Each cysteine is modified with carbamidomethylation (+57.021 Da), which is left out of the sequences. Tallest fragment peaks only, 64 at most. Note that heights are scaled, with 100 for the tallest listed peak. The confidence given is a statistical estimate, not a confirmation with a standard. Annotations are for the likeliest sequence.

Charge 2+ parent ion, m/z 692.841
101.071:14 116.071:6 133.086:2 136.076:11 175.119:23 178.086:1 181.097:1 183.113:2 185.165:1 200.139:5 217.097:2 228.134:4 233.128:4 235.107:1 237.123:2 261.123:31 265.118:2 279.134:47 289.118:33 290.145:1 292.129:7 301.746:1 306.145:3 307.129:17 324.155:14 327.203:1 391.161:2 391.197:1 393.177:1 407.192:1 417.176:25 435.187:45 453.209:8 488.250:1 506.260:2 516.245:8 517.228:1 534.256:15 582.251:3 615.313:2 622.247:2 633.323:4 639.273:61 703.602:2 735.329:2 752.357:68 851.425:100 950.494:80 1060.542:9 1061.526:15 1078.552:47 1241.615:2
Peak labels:
y1 +R 175.12
y2 +D 290.15
y3 +Y 453.21
y4 +E 582.25
y5 +G 639.27
y6 +L 752.36
y7 +V 851.43
y8 +V 950.49
y9 +Q 1078.55
y10 +Y 1241.62
b2 +(ac)-TY 307.13
b3 +Q 435.19
b4 +V 534.26
b5 +V 633.32
y5-NH3 622.25
y6-NH3 735.33
y9-H2O 1060.54
y9-NH3 1061.53
b2-H2O 289.12
b3-H2O 417.18
b4-H2O 516.25
b4-NH3 517.23
b5-H2O 615.31
a1 116.07
a2 279.13
a3 407.19
a4 506.26
int. QV-CO 200.14
int. QV 228.13
int. YQ 292.13
int. QVV 327.20
int. YQV 391.20
imm. Q 101.07
imm. Y 136.08
Assignment: (ac)-TYQVVLGEYDR
Assignment confidence: 50%
Precursor neutral mass: 1383.667 Da

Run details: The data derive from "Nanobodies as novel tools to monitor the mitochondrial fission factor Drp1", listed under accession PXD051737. Species sampled: Homo sapiens. Sample details: strain: U2OS; material: cell lysate pull-down (bound fraction); extract: nanotrap immunoprecipitation. For digestion, trypsin was used. Spectra from Q Exactive HF. Multiply charged fragments may be listed at their singly charged m/z, since the data were charge-deconvoluted.